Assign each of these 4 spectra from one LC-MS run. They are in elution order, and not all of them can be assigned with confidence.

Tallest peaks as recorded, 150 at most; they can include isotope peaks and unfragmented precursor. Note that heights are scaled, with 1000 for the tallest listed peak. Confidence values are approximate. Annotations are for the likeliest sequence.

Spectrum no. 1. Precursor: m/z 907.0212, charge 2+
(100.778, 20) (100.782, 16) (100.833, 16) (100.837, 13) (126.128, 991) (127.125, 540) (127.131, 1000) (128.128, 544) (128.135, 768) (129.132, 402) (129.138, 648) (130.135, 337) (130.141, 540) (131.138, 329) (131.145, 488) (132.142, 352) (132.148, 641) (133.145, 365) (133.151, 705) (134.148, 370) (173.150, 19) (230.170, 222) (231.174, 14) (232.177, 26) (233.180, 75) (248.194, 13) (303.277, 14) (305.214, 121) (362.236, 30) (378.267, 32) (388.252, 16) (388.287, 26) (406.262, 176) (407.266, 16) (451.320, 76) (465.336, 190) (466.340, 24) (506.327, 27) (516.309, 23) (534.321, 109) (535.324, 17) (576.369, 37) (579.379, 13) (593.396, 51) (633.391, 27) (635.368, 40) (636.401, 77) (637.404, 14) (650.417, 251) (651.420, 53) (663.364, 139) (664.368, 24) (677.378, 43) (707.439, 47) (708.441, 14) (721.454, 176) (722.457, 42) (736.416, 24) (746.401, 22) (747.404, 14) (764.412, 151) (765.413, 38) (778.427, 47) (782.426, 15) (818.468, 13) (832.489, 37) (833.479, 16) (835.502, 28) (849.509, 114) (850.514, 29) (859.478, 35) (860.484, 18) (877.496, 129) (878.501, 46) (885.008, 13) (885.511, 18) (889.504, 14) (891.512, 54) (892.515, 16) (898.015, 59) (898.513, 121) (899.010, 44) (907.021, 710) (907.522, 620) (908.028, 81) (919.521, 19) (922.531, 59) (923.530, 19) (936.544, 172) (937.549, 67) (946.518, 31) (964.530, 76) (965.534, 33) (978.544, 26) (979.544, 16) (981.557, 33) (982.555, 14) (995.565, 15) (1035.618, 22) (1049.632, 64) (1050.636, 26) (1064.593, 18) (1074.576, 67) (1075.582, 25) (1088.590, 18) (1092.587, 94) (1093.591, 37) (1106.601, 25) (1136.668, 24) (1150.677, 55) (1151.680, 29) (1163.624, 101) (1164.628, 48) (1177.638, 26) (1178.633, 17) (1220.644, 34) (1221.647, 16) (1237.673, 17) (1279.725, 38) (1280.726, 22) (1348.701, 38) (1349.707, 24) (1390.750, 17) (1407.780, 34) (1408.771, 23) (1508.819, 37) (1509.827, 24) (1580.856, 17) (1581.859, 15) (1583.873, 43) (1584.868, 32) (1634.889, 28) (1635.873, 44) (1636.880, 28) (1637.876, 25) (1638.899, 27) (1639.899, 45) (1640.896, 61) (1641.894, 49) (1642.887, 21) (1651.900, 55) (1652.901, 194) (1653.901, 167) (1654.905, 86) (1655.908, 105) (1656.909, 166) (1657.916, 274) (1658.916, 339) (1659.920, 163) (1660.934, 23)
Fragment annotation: no assignments
Candidate: no reliable match

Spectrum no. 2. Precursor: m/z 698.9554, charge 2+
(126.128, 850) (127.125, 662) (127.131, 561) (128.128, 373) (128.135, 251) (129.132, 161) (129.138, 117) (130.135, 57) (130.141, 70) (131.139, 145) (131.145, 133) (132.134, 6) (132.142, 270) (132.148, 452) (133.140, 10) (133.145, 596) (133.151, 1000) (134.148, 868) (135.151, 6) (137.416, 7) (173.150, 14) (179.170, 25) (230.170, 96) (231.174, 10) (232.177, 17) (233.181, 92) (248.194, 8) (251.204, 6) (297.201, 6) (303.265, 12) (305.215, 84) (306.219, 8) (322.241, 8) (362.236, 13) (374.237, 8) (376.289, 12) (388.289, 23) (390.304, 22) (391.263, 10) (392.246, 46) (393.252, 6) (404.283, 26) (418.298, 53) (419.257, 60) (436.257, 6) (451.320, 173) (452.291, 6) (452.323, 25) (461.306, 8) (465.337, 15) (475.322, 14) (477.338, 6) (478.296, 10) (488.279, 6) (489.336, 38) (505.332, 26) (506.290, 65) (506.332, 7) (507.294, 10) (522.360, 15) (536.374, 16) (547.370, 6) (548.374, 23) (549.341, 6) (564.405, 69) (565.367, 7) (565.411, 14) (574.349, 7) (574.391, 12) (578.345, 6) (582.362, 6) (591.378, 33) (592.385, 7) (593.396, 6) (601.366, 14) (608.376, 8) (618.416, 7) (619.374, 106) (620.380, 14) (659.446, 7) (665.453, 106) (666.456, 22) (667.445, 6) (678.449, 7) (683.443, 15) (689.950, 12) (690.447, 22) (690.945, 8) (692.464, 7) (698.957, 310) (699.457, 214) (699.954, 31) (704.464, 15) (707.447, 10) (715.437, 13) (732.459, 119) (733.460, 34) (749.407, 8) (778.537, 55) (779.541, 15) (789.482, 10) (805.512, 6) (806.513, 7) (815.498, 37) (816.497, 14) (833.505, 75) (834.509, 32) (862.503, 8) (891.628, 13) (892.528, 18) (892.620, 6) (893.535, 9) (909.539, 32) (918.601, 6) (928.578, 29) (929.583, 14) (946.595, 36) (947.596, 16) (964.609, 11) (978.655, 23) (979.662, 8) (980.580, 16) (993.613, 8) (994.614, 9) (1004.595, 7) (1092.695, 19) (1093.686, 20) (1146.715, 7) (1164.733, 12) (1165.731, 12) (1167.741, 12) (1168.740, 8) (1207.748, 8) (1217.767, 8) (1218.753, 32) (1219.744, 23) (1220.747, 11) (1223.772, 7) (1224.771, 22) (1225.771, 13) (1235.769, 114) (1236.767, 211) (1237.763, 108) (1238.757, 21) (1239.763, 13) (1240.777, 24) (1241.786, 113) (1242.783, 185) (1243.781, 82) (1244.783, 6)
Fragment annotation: y1 at 451.320 | y2 at 564.405 | y3 at 665.453 | y4 at 778.537 | y5 at 891.628 | y6 at 978.655 | b1 at 419.257 | b2 at 506.290 | b3 at 619.374 | b4 at 732.459 | b5 at 833.505 | b6 at 946.595 | b2-H2O at 488.279 | b3-H2O at 601.366 | b4-NH3 at 715.437 | b5-H2O at 815.498 | b6-H2O at 928.578 | a1 at 391.263 | a2 at 478.296 | a3 at 591.378 | a4 at 704.464 | a5 at 805.512 | a6 at 918.601 | precursor-H2O²⁺ at 689.950 | precursor-NH3²⁺ at 690.447 | precursor²⁺ at 698.957 | cleaved tag at 305.215 | tag reporter at 126.128 | tag reporter at 127.125 | tag reporter at 127.131 | tag reporter at 128.128 | tag reporter at 128.135 | tag reporter at 129.132 | tag reporter at 129.138 | tag reporter at 130.135 | tag reporter at 130.141 | tag reporter at 131.139 | tag reporter at 131.145 | tag reporter at 132.134 | tag reporter at 132.142 | tag reporter at 132.148 | tag reporter at 133.140 | tag reporter at 133.145 | tag reporter at 133.151 | tag reporter at 134.148 | tag reporter at 135.151 | cleaved tag 13C at 306.219 | y1 13C at 452.323 | b2 13C at 507.294 | y2 13C at 565.411 | a3 13C at 592.385 | b3 13C at 620.380 | y3 13C at 666.456 | precursor-NH3²⁺ 13C at 690.945 | precursor²⁺ 13C at 699.457 | precursor²⁺ 13C2 at 699.954 | b4 13C at 733.460 | y4 13C at 779.541 | b5-H2O 13C at 816.497 | b5 13C at 834.509 | b6-H2O 13C at 929.583 | b6 13C at 947.596 | y6 13C at 979.662
Candidate: [TMTpro]-NSLLTIK[TMTpro] - 0.60; else [TMTpro]-NSLLTLK[TMTpro] - 0.40

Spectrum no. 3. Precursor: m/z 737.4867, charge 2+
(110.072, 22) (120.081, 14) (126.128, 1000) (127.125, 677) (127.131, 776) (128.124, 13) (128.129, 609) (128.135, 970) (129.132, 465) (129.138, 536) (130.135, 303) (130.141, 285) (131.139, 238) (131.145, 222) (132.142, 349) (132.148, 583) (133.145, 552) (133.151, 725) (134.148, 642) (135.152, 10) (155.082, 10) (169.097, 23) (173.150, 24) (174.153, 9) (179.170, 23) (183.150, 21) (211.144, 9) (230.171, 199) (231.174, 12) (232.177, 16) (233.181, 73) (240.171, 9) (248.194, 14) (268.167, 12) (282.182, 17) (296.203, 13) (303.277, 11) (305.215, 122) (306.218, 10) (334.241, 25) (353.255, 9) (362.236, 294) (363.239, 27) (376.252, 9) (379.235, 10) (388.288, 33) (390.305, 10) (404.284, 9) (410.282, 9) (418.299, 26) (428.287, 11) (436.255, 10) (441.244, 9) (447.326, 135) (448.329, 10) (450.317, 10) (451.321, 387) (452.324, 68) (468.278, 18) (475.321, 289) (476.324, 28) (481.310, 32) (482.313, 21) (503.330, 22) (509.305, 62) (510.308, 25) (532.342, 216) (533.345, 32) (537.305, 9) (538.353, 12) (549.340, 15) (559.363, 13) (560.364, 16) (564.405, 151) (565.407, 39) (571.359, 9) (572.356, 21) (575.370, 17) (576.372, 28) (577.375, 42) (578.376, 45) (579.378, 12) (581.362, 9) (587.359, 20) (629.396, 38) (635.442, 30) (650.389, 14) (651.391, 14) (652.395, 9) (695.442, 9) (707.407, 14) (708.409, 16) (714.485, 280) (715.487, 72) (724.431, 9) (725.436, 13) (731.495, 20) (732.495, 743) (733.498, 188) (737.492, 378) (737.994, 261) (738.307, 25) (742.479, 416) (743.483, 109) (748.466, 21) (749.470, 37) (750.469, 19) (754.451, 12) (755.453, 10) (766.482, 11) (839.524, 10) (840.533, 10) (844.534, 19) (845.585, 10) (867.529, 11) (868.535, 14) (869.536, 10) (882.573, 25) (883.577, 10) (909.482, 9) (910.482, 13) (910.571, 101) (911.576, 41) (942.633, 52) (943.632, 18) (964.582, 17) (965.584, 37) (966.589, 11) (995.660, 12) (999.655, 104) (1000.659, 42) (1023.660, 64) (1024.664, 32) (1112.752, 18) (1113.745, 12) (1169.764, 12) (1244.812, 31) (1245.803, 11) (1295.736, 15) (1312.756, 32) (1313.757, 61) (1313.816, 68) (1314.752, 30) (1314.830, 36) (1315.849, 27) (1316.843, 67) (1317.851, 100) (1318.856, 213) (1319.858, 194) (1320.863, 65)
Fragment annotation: y1 at 451.321 | y2 at 564.405 | y3 at 635.442 | y4 at 732.495 | y5 at 845.585 | y6 at 942.633 | y7 at 999.655 | b1 at 362.236 | b2 at 475.321 | b3 at 532.342 | b4 at 629.396 | b5 at 742.479 | b7 at 910.571 | b8 at 1023.660 | y4-H2O at 714.485 | a1 at 334.241 | a2 at 447.326 | a7 at 882.573 | a8 at 995.660 | precursor²⁺ at 737.492 | int. GP at 155.082 | int. PA at 169.097 | int. PI-CO at 183.150 | int. PI at 211.144 | int. IGP at 268.167 | int. IPA at 282.182 | int. PIPA at 379.235 | cleaved tag at 305.215 | tag reporter at 126.128 | tag reporter at 127.125 | tag reporter at 127.131 | tag reporter at 128.124 | tag reporter at 128.129 | tag reporter at 128.135 | tag reporter at 129.132 | tag reporter at 129.138 | tag reporter at 130.135 | tag reporter at 130.141 | tag reporter at 131.139 | tag reporter at 131.145 | tag reporter at 132.142 | tag reporter at 132.148 | tag reporter at 133.145 | tag reporter at 133.151 | tag reporter at 134.148 | tag reporter at 135.152 | cleaved tag 13C at 306.218 | b1 13C at 363.239 | a2 13C at 448.329 | y1 13C at 452.324 | b2 13C at 476.324 | b3 13C at 533.345 | y2 13C at 565.407 | y4-H2O 13C at 715.487 | y4 13C at 733.498 | precursor²⁺ 13C at 737.994 | b5 13C at 743.483 | a7 13C at 883.577 | b7 13C at 911.576 | y6 13C at 943.632 | y7 13C at 1000.659 | b8 13C at 1024.664
Candidate: [TMTpro]-GIGPIPAIK[TMTpro] - 0.99
Explained intensity: 85%; Bonds covered: 8 of 8

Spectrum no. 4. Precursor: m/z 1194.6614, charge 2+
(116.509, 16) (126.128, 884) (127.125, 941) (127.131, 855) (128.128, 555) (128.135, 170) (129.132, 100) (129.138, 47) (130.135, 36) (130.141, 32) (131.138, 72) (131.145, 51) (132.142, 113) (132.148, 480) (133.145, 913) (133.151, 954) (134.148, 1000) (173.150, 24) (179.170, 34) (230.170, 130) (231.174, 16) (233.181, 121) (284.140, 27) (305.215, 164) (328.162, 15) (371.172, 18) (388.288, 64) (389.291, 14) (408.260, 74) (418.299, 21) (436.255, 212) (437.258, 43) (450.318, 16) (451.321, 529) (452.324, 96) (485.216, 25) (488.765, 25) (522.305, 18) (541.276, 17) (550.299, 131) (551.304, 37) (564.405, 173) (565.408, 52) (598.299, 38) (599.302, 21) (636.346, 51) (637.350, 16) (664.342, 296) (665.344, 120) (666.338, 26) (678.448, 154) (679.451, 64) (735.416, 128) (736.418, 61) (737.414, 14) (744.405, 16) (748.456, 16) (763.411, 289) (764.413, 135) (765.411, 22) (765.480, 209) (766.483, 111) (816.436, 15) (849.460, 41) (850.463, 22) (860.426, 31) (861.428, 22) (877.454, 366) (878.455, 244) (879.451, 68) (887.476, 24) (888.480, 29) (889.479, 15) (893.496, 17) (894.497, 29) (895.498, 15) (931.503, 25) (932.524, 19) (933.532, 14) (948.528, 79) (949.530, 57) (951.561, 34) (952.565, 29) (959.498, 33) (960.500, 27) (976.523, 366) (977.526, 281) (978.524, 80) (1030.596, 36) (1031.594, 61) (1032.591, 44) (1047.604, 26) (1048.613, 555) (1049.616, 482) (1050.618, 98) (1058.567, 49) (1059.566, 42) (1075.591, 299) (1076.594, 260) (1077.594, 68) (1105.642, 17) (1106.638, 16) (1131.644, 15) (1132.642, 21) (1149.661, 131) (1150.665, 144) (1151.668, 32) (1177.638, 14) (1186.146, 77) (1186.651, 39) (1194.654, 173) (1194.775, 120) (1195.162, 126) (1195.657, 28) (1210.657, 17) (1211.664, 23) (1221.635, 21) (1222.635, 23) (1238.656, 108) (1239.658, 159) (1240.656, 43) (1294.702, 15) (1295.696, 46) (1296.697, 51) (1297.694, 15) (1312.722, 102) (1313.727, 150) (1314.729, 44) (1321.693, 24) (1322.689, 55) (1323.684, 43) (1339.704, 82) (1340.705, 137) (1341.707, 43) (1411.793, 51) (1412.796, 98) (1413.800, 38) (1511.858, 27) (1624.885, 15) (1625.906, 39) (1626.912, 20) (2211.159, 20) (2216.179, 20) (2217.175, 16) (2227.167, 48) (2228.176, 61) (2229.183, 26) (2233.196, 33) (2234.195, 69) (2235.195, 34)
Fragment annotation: y1 at 451.321 | y2 at 564.405 | y3 at 678.448 | y4 at 765.480 | y5 at 951.561 | y6 at 1048.613 | y7 at 1149.661 | y8 at 1312.722 | y9 at 1411.793 | b1 at 436.255 | b2 at 550.299 | b3 at 664.342 | b4 at 763.411 | b5 at 877.454 | b6 at 976.523 | b7 at 1075.591 | b8 at 1238.656 | b9 at 1339.704 | y4-NH3 at 748.456 | y6-H2O at 1030.596 | y6-NH3 at 1031.594 | y7-H2O at 1131.644 | y7-NH3 at 1132.642 | y8-NH3 at 1295.696 | b5-NH3 at 860.426 | b6-NH3 at 959.498 | b7-NH3 at 1058.567 | b8-NH3 at 1221.635 | b9-H2O at 1321.693 | a1 at 408.260 | a2 at 522.305 | a3 at 636.346 | a4 at 735.416 | a5 at 849.460 | a6 at 948.528 | a8 at 1210.657 | int. PW at 284.140 | int. NNV at 328.162 | int. PWS at 371.172 | int. PWSN at 485.216 | int. PWSNL at 598.299 | cleaved tag at 305.215 | tag reporter at 126.128 | tag reporter at 127.125 | tag reporter at 127.131 | tag reporter at 128.128 | tag reporter at 128.135 | tag reporter at 129.132 | tag reporter at 129.138 | tag reporter at 130.135 | tag reporter at 130.141 | tag reporter at 131.138 | tag reporter at 131.145 | tag reporter at 132.142 | tag reporter at 132.148 | tag reporter at 133.145 | tag reporter at 133.151 | tag reporter at 134.148 | b1 13C at 437.258 | y1 13C at 452.324 | b2 13C at 551.304 | y2 13C at 565.408 | int. PWSNL 13C at 599.302 | a3 13C at 637.350 | b3 13C at 665.344 | y3 13C at 679.451 | a4 13C at 736.418 | b4 13C at 764.413 | b4 13C2 at 765.411 | y4 13C at 766.483 | a5 13C at 850.463 | b5-NH3 13C at 861.428 | b5 13C at 878.455 | b5 13C2 at 879.451 | a6 13C at 949.530 | y5 13C at 952.565 | b6-NH3 13C at 960.500 | b6 13C at 977.526 | b6 13C2 at 978.524 | y6-NH3 13C at 1032.591 | y6 13C at 1049.616 | y6 13C2 at 1050.618 | b7-NH3 13C at 1059.566 | b7 13C at 1076.594 | b7 13C2 at 1077.594 | y7 13C at 1150.665 | y7 13C2 at 1151.668 | a8 13C at 1211.664 | b8-NH3 13C at 1222.635 | b8 13C at 1239.658 | b8 13C2 at 1240.656 | y8-NH3 13C at 1296.697 | y8-NH3 13C2 at 1297.694 | y8 13C at 1313.727 | y8 13C2 at 1314.729 | b9-H2O 13C at 1322.689 | b9-H2O 13C2 at 1323.684 | b9 13C at 1340.705 | b9 13C2 at 1341.707 | y9 13C at 1412.796 | y9 13C2 at 1413.800
Candidate: [TMTpro]-MNNVNVVYTPWSNLK[TMTpro] as its M+1 isotope - 0.99
Explained intensity: 90%; Bonds covered: 14 of 14

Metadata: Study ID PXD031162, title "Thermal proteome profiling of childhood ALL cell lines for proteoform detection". The analysed material came from Homo sapiens. Experimental condition: material: cells; health: childhood B cell precursor acute lymphoblastic leukemia; extract: soluble protein after heat treatment; fraction: 56. Digest: trypsin. Mass spectrometer Q Exactive HF, fragmentation HCD.